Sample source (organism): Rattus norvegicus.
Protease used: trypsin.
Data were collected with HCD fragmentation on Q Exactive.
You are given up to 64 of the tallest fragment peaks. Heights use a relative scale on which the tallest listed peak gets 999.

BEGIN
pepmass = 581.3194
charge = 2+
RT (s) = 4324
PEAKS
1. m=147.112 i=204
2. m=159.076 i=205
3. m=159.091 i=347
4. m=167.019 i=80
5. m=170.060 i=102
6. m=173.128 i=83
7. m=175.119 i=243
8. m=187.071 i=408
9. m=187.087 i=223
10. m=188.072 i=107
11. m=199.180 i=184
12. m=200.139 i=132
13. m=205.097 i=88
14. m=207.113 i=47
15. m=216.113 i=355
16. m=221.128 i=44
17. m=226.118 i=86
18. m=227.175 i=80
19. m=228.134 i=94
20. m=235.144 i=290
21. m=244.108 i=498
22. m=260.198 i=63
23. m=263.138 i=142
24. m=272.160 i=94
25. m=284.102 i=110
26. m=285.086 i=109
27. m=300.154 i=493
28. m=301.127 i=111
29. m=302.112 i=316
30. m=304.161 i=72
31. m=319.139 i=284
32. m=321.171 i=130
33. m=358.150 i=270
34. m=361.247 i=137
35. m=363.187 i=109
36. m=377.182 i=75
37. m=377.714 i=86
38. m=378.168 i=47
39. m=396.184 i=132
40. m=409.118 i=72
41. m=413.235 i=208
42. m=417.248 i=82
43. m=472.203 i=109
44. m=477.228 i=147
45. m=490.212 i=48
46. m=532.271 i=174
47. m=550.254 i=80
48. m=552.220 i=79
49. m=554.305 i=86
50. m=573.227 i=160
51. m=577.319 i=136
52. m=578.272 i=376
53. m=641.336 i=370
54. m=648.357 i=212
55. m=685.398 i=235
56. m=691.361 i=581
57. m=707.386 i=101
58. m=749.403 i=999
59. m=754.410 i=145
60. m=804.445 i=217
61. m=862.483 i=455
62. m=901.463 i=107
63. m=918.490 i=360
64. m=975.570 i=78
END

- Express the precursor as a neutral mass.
  That works out to 1160.624 Da: (m/z − 1.00728) × 2.

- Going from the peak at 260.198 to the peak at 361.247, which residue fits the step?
  The distance between the peaks is 101.049, which fits the residue mass of threonine (T), 101.048.

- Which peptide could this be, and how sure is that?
  1) DALITASETLK: secure

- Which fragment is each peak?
  749.40: y7 | 300.15: b3 | 862.48: y8 | 187.07: b2 | 648.36: y6 | 413.24: b4 | 159.08: a2 | 147.11: y1 | 361.25: y3 | 577.32: y5 | 272.16: a3 | 975.57: y9 | 260.20: y2
Apparently also in the isolation window: GWNILTNSEK, charge 2, m/z 581.30; its peaks: 244.11: b2 | 358.15: b3 | 363.19: y3 | 477.23: y4 | 691.36: y6 | 804.45: y7 | 918.49: y8